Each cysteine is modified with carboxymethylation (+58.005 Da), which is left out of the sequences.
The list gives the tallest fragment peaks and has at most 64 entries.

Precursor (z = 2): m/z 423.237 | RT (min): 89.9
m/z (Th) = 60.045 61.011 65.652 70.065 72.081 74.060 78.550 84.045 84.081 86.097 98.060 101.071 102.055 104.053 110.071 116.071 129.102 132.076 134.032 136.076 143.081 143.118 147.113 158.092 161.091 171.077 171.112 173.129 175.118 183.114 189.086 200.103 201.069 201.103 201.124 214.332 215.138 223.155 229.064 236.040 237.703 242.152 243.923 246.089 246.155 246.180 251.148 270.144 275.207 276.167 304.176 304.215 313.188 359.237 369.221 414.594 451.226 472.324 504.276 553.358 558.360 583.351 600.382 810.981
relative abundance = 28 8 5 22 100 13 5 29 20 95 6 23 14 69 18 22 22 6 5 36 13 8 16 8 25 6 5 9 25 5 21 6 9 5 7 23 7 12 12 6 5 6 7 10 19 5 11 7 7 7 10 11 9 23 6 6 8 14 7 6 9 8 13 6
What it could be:
#1 MNQLLAR - confident
Modifications: none | Elemental formula: C35H64N12O10S | Theoretical neutral mass: 844.4589 Da | Bond coverage: 5 of 6 | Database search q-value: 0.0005 | Protein match: Synapsin-2 (SYN2, F6Z6F3) | Protein positions: 417-423 | Taxon: Callithrix jacchus | Precursor neutral mass: 844.459 Da | Residues whose order the peaks leave open: M1-N2
Fragment assignments: 175.12 [y1+ +R] | 246.16 [y2+ +A] | 359.24 [y3+ +L] | 472.32 [y4+ +L] | 600.38 [y5+ +Q] | 246.09 [b2+ +MN] | 158.09 [y1-NH3+] | 583.35 [y5-NH3+] | 229.06 [b2-NH3+] | 84.05 [Imm-Q-NH3] | 86.10 [Imm-L/I] | 101.07 [Imm-Q] | 104.05 [Imm-M]

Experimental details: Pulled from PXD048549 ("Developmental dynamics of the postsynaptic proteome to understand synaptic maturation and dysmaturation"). Species in the dataset: Callithrix jacchus and Mus musculus. Cleaved with trypsin. The spectra come from Q Exactive HF-X, and fragmentation was by HCD.